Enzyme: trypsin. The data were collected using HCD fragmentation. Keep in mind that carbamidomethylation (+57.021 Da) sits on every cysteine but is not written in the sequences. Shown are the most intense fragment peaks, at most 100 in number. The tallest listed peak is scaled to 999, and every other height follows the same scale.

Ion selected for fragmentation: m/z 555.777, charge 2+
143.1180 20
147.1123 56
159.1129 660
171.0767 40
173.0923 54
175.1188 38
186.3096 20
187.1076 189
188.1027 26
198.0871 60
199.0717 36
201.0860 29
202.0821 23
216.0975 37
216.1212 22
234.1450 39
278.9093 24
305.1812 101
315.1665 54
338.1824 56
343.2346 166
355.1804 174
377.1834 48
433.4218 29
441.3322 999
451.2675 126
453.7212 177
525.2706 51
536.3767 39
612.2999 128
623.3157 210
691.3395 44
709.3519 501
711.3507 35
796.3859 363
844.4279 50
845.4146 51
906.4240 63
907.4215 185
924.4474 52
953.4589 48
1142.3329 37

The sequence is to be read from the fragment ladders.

The neutral mass calculated from the precursor m/z 555.777 and charge 2+ is 1109.539 Da.

y series read C-terminus first; origin at water plus a proton (19.018):
y1 147.1123: +128.0945 = K
y2 234.1450: +87.0327 = S
y3 305.1812: +71.0362 = A
y5 525.2706: +220.0894 = a gap consistent with G + Y
y6 612.2999: +87.0293 = S
y7 709.3519: +97.0520 = P
y8 796.3859: +87.0340 = S
y9 924.4474: +128.0615 = Q
Step from the final y ion to the whole peptide (MH+): 186.10 = a gap consistent with S + V

The b-ion series, read from the N-terminus, with a start of 1.007 (one proton):
b2 187.1076: +186.1003 = a gap consistent with S + V
b3 315.1665: +128.0589 = Q

Result: <gap 186.1003>QSPS<gap 220.0894>ASK, incomplete where a mass is shown.

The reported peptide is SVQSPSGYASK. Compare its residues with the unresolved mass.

The gap of 186.1003 is SV, calculated 186.100.
The gap of 220.0894 is GY, calculated 220.085.
Total: 1109.535 Da calculated, 1109.539 Da from the precursor.

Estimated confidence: 99%
Assignments: 147.1123 [y1+]; 234.1450 [y2+]; 305.1812 [y3+]; 525.2706 [y5+]; 612.2999 [y6+]; 709.3519 [y7+]; 355.1804 [y7++]; 796.3859 [y8+]; 924.4474 [y9+]; 187.1076 [b2+]; 315.1665 [b3+]; 691.3395 [y7-H2O+]; 906.4240 [y9-H2O+]; 907.4215 [y9-NH3+]; 453.7212 [y9-H2O++]; 159.1129 [a2+]; 188.1027 [int(QS-CO)]; 198.0871 [int(QS-H2O)]; 216.0975 [int(QS)]